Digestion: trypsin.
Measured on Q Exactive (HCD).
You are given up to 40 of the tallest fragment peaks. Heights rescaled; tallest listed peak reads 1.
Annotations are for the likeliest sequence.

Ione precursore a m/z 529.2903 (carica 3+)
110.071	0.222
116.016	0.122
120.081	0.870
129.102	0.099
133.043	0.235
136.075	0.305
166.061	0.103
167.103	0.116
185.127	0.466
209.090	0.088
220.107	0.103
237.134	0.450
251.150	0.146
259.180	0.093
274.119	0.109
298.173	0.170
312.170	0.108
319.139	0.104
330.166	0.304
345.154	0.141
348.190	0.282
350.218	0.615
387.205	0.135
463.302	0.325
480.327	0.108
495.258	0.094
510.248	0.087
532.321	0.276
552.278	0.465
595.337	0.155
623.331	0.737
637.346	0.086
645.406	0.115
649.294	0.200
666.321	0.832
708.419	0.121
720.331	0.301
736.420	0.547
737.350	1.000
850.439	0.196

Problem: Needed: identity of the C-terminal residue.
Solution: Arginine, symbol R.

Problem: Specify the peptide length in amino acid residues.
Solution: The peptide is 13 residues long.

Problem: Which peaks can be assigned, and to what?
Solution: 185.127 y1, 348.190 y2, 495.258 y3, 552.278 y4, 666.321 y5, 850.439 y7, 237.134 b2, 350.218 b3, 463.302 b4, 623.331 b5, 312.170 b5^2, 736.420 b6, 649.294 y5-17, 720.331 y6-17, 595.337 a5, 708.419 a6, 251.150 internal HL, 274.119 internal LC(cam), 319.139 internal NGF, 387.205 internal LLC(cam), 110.071 imm H, 120.081 imm F, 133.043 imm C(cam), 136.075 imm Y

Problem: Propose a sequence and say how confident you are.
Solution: VHLLC(cam)LLANGFYR(+10)
ID confidence: 0.99

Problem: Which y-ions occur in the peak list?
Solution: y1, y2, y3, y4, y5 and y7.

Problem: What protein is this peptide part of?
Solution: DNA repair protein complementing XP-C cells (XPC, Q01831), residues 208 to 220.